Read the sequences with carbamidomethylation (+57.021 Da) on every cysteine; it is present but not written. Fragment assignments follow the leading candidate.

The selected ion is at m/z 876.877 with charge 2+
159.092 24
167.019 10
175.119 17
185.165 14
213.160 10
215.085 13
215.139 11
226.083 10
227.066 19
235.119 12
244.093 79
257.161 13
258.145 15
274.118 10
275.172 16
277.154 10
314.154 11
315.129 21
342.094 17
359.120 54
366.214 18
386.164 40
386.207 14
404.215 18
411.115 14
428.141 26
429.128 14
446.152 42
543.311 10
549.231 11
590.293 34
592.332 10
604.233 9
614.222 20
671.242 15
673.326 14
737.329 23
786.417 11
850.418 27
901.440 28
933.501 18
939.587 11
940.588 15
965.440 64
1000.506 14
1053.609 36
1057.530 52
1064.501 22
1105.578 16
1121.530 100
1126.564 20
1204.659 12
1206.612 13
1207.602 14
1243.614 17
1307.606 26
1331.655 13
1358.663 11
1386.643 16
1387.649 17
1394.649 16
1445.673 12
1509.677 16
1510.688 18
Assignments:
275.172 → y2
404.215 → y3
590.293 → y4
737.329 → y5
850.418 → y6
965.440 → y7
1064.501 → y8
1121.530 → y9
1307.606 → y10
1394.649 → y11
1509.677 → y12
244.093 → b2
359.120 → b3
446.152 → b4
257.161 → y2-H2O
258.145 → y2-NH3
386.207 → y3-H2O
673.326 → y5-CH4SO
786.417 → y6-CH4SO
901.440 → y7-CH4SO
1000.506 → y8-CH4SO
1057.530 → y9-CH4SO
1243.614 → y10-CH4SO
1445.673 → y12-CH4SO
226.083 → b2-H2O
227.066 → b2-NH3
342.094 → b3-NH3
428.141 → b4-H2O
429.128 → b4-NH3
614.222 → b5-H2O
671.242 → b6-H2O
274.118 → internal SW
159.092 → imm W
1510.688 → y12 isotope
Ranking:
#1 DQDSWGVDLM(ox)WEQK | 0.99
Modifications: oxidation on M10
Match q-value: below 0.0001
Protein: Porin (aq_1862, O67714)
Position in protein: 256-269

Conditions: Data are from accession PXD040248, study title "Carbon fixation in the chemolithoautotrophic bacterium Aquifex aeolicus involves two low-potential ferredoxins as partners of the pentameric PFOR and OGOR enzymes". This one is from Aquifex aeolicus. Sample conditions: strain: VF5; material: cells; medium: SME mineral medium with thiosulfate under H2/CO2; time: late exponential phase; extract: total protein extract (5% SDS), S-Trap digestion. Proteins were digested with trypsin. Acquisition: HCD on Q Exactive.